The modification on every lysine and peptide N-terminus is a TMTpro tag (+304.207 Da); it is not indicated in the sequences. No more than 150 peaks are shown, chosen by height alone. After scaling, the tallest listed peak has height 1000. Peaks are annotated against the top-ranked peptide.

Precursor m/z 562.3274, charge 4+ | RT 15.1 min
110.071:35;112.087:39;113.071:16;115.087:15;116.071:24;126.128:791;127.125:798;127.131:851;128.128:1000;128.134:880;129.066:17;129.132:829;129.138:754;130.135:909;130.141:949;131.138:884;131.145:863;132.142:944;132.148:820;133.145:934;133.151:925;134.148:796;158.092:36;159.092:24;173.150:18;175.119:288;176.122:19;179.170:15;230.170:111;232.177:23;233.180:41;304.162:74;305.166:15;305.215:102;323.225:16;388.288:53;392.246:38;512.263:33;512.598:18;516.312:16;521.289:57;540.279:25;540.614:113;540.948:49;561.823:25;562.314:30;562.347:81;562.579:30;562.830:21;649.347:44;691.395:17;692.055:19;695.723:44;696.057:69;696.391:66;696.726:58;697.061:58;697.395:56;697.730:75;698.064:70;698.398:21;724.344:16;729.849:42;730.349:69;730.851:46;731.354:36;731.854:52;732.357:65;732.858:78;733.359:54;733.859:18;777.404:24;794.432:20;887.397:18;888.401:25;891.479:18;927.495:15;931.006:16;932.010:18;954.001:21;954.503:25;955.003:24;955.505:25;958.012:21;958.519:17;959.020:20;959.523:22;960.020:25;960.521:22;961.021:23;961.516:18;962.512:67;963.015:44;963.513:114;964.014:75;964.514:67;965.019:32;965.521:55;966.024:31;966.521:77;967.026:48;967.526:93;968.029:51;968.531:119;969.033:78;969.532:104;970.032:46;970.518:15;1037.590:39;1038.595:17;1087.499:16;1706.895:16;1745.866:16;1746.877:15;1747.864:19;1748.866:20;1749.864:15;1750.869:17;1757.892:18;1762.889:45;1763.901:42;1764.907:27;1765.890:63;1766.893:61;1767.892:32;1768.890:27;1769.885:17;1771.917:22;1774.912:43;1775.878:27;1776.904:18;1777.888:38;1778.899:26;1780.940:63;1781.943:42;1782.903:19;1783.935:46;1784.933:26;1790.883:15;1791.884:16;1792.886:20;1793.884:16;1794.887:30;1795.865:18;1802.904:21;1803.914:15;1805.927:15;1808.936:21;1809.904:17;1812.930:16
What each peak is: y1 (175.119) | y2 (304.162) | y6 (1037.590) | b1 (392.246) | b2 (521.289) | b3 (649.347) | b4 (777.404) | b7++ (691.395) | y1-NH3 (158.092) | R-NH3 immonium (112.087) | intact tag (305.215) | reporter (126.128) | reporter (127.125) | reporter (127.131) | reporter (128.128) | reporter (128.134) | reporter (129.132) | reporter (129.138) | reporter (130.135) | reporter (130.141) | reporter (131.138) | reporter (131.145) | reporter (132.142) | reporter (132.148) | reporter (133.145) | reporter (133.151) | reporter (134.148) | y1 13C (176.122) | y2 13C (305.166) | y6 13C (1038.595)
First choice: SEQQKATEKER
Probability correct: 0.99
Other contenders: n/a
Modified residues: only the fixed ones
Calculated mass: 2245.2848 Da
Error: -1.9 ppm
Matched intensity: 77%
From protein: Nuclear mitotic apparatus protein 1 (NUMA1, Q14980)
Protein positions: 682-692
Organism: Homo sapiens
Neutral mass: 2245.280 Da
Order taken from the database: A6-T7, E8-K9

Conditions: Sample species: Homo sapiens. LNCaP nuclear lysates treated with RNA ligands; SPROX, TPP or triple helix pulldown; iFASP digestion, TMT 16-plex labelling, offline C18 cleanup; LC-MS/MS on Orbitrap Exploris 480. Recorded for this sample: strain: LNCaP; material: nuclear lysate. For digestion, trypsin was used. Acquired on Orbitrap Exploris 480 with HCD.